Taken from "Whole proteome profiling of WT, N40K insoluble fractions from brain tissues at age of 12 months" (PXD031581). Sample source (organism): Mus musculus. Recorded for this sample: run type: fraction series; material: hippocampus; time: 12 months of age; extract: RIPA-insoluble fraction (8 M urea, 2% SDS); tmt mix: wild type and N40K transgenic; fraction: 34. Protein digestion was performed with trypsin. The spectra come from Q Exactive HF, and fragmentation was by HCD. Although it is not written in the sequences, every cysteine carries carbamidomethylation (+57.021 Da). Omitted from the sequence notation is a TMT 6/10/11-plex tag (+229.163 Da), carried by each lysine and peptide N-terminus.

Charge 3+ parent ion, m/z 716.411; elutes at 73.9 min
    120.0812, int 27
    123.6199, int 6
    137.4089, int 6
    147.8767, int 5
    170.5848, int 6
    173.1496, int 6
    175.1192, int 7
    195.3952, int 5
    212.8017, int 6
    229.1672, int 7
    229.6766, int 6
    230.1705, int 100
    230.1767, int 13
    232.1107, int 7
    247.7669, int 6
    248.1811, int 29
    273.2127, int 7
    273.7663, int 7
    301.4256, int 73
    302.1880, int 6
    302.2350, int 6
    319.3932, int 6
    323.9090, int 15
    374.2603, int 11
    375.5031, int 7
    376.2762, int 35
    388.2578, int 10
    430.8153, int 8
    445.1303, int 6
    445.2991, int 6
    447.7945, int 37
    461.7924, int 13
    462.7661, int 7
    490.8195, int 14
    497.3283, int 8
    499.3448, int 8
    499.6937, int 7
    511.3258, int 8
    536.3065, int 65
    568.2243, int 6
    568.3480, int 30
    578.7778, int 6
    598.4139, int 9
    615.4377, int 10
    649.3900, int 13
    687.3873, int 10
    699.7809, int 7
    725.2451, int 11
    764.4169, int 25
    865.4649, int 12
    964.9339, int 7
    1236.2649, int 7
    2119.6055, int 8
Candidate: KTSFVNFTDICK - 0.99
Mods: only the fixed ones | Formula: C89[13C]12H162N19[15N]3O26S | Monoisotopic mass: 2146.2065 Da | Bonds covered: 9 of 11 | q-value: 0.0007 | Organism: Mus musculus
Fragment assignments: imm. F (120.0812), whole tag (230.1705), y1+ (376.2762), b3++ (388.2578), b4++ (461.7924), b5++ (511.3258), y2+ (536.3065), b6++ (568.3480), y3+ (649.3900), y4+ (764.4169), y5+ (865.4649)